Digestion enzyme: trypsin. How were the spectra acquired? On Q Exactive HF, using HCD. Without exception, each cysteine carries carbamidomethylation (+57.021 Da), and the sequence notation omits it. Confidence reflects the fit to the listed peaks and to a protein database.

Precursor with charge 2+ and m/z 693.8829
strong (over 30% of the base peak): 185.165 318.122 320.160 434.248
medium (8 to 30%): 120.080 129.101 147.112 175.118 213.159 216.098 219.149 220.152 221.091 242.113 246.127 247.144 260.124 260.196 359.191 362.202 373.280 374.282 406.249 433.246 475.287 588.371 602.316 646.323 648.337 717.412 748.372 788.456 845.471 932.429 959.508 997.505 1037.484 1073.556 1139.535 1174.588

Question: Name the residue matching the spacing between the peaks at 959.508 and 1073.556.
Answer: The gap equals 114.048 and corresponds to asparagine (N), which has a residue mass of 114.043.

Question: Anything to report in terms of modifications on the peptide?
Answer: No reportable modification.

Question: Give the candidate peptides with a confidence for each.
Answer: VLTNNGAEIINTK
Assignment confidence: near certain
Alternative assignments: none

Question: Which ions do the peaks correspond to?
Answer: y1 at 147.112, y3 at 362.202, y4 at 475.287, y5 at 588.371, y6 at 717.412, y7 at 788.456, y8 at 845.471, y9 at 959.508, y10 at 1073.556, y11 at 1174.588, b2 at 213.159, y1-H2O at 129.101, a2 at 185.165

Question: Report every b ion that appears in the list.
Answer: b2.

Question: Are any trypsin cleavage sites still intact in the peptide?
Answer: Count: 0.

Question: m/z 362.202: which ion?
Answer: m/z: 362.202 | Ion: y3 | Description: the last 3 residues (NTK), charge 1+

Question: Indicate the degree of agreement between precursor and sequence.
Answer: The error is -0.1 ppm relative to the theoretical m/z of 693.8830.